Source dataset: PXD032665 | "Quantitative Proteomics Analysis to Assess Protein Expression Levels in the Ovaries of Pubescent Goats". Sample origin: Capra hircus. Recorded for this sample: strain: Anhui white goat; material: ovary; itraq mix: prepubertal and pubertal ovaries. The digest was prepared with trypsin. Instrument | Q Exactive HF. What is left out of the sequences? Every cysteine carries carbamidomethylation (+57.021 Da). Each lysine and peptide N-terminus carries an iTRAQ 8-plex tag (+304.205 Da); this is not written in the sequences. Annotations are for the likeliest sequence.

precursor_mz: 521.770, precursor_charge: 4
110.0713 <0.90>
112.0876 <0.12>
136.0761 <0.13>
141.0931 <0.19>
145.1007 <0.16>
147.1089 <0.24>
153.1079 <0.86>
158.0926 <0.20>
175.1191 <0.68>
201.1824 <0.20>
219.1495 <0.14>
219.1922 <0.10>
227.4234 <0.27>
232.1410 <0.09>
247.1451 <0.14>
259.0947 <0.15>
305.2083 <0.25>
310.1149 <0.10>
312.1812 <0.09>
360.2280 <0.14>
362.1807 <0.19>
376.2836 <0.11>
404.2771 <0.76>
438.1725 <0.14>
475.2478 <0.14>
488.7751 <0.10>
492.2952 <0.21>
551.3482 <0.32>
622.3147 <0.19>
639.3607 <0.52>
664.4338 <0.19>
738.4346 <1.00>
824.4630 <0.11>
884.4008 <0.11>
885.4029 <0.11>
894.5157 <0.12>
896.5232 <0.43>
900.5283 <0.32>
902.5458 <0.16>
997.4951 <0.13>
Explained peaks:
- 110.0713: Imm-H
- 112.0876: Imm-R-NH3
- 136.0761: Imm-Y
- 158.0926: y(1)-NH3
- 175.1191: y(1)
- 310.1149: int. DGH
- 312.1812: y(2)
- 376.2836: a(1)
- 404.2771: b(1)
- 438.1725: int. DGHQ
- 475.2478: y(3)
- 551.3482: b(2)
- 622.3147: y(4)
- 884.4008: y(6)
- 885.4029: y(6) 13C
- 997.4951: y(7)
Sequence: VFVDGHQLFDFYHR, probability 0.99
PTMs: only the fixed ones | Calculated mass: 2083.0582 Da | Backbone bonds with an ion: 8 of 13 | Neutral mass: 2083.051 Da